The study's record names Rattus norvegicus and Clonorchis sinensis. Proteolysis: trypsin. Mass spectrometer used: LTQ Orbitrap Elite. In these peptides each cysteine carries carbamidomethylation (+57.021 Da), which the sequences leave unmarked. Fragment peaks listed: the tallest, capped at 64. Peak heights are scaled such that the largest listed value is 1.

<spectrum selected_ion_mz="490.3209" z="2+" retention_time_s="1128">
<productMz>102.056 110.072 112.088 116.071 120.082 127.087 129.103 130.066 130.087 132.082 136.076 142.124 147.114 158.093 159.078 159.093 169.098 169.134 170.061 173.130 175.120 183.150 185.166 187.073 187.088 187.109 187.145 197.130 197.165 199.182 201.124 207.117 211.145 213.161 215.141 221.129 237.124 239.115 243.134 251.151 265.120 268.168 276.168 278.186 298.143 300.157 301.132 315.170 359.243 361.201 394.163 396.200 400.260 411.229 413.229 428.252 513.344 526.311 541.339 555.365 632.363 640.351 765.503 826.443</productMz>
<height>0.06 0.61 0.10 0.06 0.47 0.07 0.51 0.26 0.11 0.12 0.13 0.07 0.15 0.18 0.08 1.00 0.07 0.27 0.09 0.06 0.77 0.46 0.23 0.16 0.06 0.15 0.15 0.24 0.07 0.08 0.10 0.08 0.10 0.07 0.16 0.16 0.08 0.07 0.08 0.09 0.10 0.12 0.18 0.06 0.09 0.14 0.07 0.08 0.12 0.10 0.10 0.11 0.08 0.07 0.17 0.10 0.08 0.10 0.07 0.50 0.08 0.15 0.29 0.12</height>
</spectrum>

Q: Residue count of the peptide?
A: Number of residues: 9.

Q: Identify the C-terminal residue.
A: That is arginine (R).

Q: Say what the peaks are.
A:
* 175.120 = y1 +R
* 359.243 = y3 +AL
* 555.365 = y5 +PV
* 278.186 = y5^2
* 765.503 = y7 +PI
* 215.141 = b2 +IT
* 158.093 = y1-17
* 197.130 = b2-18
* 187.145 = a2
* 268.168 = PVA internal
* 112.088 = immonium R-17

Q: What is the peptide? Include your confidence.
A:
1. ITPIPVALR - 0.95

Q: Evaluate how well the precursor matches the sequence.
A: The computed m/z is 490.3186; the error is therefore +4.7 ppm.

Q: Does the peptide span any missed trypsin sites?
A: No missed cleavages.

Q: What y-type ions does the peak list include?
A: y1, y3, y5 and y7.

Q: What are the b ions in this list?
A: b2.